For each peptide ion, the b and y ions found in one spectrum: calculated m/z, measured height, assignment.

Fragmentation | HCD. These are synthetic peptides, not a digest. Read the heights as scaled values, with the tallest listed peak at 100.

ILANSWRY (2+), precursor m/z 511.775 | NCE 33
182.081	2	y1
227.175	24	b2
298.213	2	b3
338.182	3	y2
524.262	5	y3
611.294	11	y4
725.337	23	y5
796.374	100	y6
909.458	24	y7

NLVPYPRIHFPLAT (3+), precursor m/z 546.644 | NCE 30
120.066	34	y1
191.103	11	y2
228.134	83	b2
304.187	2	y3
327.203	48	b3
401.239	49	y4
526.306	9	y9(2+)
545.811	4	b9(2+)
548.308	19	y5
607.838	5	y10(2+)
619.346	6	b10(2+)
656.364	100	y11(2+)
705.898	41	y12(2+)
1051.605	20	y9
1214.668	3	y10

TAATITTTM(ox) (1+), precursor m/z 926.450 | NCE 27
166.053	23	y1
173.092	9	b2
244.129	16	b3
267.101	70	y2
345.177	50	b4
368.149	33	y3
458.261	35	b5
469.196	100	y4
559.309	32	b6
582.280	21	y5
660.356	10	b7
683.328	11	y6
754.365	8	y7
761.404	5	b8

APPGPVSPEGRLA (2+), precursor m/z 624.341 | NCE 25
169.097	38	b2
323.171	8	b4
519.293	4	b6
540.296	58	y11(2+)
588.822	100	y12(2+)
606.325	8	b7
642.357	8	y6
729.389	12	y7
925.510	12	y9
982.532	8	y10
1079.584	67	y11

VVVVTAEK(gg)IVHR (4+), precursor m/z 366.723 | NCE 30
175.119	57	y1
199.144	100	b2
298.213	39	b3
312.178	74	y2
383.738	26	y5(2+)
397.281	7	b4
411.246	88	y3
448.259	21	y6(2+)
483.778	45	y7(2+)
498.329	2	b5
524.330	72	y4
527.319	2	b9(2+)
534.301	62	y8(2+)
583.836	19	y9(2+)
633.370	3	y10(2+)
766.468	29	y5
895.511	27	y6
966.548	18	y7
1067.596	5	y8

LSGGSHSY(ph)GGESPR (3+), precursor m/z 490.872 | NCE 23
201.123	9	b2
359.204	1	y3
535.209	2	y9(2+)
602.289	1	y6
607.235	4	y11(2+)
635.746	69	y12(2+)
679.262	100	y13(2+)
932.351	2	y8

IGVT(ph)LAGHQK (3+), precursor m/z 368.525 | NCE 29
147.113	24	y1
171.113	12	b2
206.619	2	y3(2+)
270.648	6	y5(2+)
275.171	19	y2
327.190	5	y6(2+)
412.230	17	y3
469.252	46	y4
495.742	3	y9(2+)
540.289	100	y5
653.373	33	y6

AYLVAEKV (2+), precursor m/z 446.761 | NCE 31
118.086	23	y1
235.108	100	b2
246.181	76	y2
329.710	2	y6(2+)
348.192	21	b3
375.224	24	y3
446.261	84	y4
447.260	20	b4
545.329	69	y5
658.413	68	y6
775.435	3	b7
821.477	5	y7

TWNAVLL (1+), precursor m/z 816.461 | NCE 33
288.134	67	b2
402.177	61	b3
473.214	100	b4
572.283	15	b5
685.367	4	b6

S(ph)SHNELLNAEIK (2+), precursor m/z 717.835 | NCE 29
147.113	25	y1
260.197	37	y2
389.239	7	y3
392.097	6	b3
460.277	8	y4
488.200	2	b8(2+)
506.139	4	b4
523.719	3	b9(2+)
574.320	14	y5
590.820	44	y10(2+)
634.336	13	y11(2+)
635.182	5	b5
687.404	18	y6
748.266	4	b6
800.488	15	y7
861.350	4	b7
929.530	19	y8
975.393	3	b8
1043.573	100	y9
1046.430	3	b9
1175.473	9	b10
1288.557	2	b11

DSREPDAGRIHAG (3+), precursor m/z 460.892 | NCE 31
147.076	30	y2
203.066	2	b2
244.609	2	b4(2+)
284.135	7	y3
293.135	3	b5(2+)
341.193	76	y7(2+)
350.648	4	b6(2+)
359.167	4	b3
386.167	2	b7(2+)
447.233	13	y9(2+)
488.210	19	b4
492.728	38	b9(2+)
511.754	2	y10(2+)
549.270	44	b10(2+)
585.263	14	b5
589.805	2	y11(2+)
610.342	11	y6
617.800	100	b11(2+)
633.321	3	y12(2+)
681.379	8	y7
700.290	52	b6
796.406	3	y8

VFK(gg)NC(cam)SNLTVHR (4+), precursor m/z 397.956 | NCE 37
156.593	6	y2(2+)
175.119	78	y1
206.127	6	y3(2+)
247.144	6	b2
256.651	6	y4(2+)
312.178	53	y2
370.214	3	y6(2+)
411.246	59	y3
448.226	4	y10(3+)
512.294	100	y4
625.378	31	y5
739.421	13	y6
826.453	12	y7
1100.527	4	y9